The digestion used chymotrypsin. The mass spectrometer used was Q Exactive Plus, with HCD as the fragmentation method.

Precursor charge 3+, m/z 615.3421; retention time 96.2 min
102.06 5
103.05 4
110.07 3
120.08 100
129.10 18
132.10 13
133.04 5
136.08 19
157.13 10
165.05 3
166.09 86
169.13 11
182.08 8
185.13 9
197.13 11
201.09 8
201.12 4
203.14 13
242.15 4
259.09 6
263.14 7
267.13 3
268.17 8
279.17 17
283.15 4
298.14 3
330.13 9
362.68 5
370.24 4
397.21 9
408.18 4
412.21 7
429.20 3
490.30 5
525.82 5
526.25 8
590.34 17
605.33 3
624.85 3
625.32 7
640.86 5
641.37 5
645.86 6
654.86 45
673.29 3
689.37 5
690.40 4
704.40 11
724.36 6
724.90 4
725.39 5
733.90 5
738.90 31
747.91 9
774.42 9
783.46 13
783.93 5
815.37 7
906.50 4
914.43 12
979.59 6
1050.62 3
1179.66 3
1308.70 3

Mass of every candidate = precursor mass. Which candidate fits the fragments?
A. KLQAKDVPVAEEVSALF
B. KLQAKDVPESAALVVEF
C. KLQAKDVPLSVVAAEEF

KLQAKDVPVAEEVSALF, option A. Matched ions (b and y): 13 for A, 3 for B and 3 for C.

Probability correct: 0.99
Assignments: 102.06: immonium E, 120.08: immonium F, 157.13: AL-CO internal, 166.09: y1+, 169.13: VP-CO internal, 185.13: AL internal, 197.13: VP internal, 201.09: AE internal, 242.15: LQ internal, 259.09: EE internal, 268.17: PVA internal, 279.17: y2+, 330.13: AEE internal, 370.24: b3+, 397.21: PVAE internal, 429.20: VAEE internal, 490.30: b9++, 525.82: b10++, 526.25: PVAEE internal, 590.34: b11++, 625.32: PVAEEV internal, 645.86: b12-H2O++, 654.86: b12++, 704.40: b13++, 738.90: b14-H2O++, 747.91: b14++, 774.42: b15-H2O++, 979.59: b9+, 1050.62: b10+, 1179.66: b11+, 1308.70: b12+